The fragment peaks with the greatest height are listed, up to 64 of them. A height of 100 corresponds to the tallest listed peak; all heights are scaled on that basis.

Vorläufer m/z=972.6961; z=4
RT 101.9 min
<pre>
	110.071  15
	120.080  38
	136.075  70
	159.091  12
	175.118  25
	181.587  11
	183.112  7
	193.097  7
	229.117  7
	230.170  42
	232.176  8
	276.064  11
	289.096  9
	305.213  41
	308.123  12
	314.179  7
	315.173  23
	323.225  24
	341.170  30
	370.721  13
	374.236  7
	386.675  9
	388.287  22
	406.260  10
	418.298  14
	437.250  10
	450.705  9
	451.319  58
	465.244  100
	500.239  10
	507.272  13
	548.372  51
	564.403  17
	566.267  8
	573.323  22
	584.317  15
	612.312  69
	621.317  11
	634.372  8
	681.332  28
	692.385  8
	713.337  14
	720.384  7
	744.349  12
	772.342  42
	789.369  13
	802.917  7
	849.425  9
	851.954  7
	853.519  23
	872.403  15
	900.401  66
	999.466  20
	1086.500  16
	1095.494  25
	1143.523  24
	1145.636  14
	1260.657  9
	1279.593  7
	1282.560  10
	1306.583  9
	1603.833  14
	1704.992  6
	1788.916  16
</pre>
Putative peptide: [TMTpro]-C[Carbamidomethyl]FC[Carbamidomethyl]QVSGYLDDC[Carbamidomethyl]TC[Carbamidomethyl]DVETIDK[TMTpro]FNNYR (high)
Formula: C153[13C]14H253N39[15N]4O55S4
Intensity explained: 54%
Protein match: ERO1-like protein alpha (Ero1a, Q8R180)
Residues: 35-60
Species: Mus musculus
Neutral mass: 3886.755 Da
Peaks accounted for: b1 at 465.244, immonium Y at 136.075, b2 at 612.312, b4 at 900.401, b3 at 772.342, cleaved tag at 305.213, immonium F at 120.080, y1 at 175.118, b7 at 1143.523, y6²⁺ at 573.323, b5 at 999.466, b6 at 1086.500, a4 at 872.403, a2 at 584.317, y10 at 1603.833, y6 at 1145.636, y5 at 713.337, a3 at 744.349, internal-SGY at 308.123, internal-DC[Carbamidomethyl] at 276.064, a1 at 437.250, b8 at 1306.583, internal-C[Carbamidomethyl]Q at 289.096, y7 at 1260.657, y4 at 566.267, internal-LD at 229.117, y11²⁺ at 851.954

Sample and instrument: The biological material was derived from Mus musculus. Sample details: material: chondrocytes; extract: total protein (unenriched); fraction: 01. The proteins had been digested by trypsin. MS used: Orbitrap Fusion Lumos.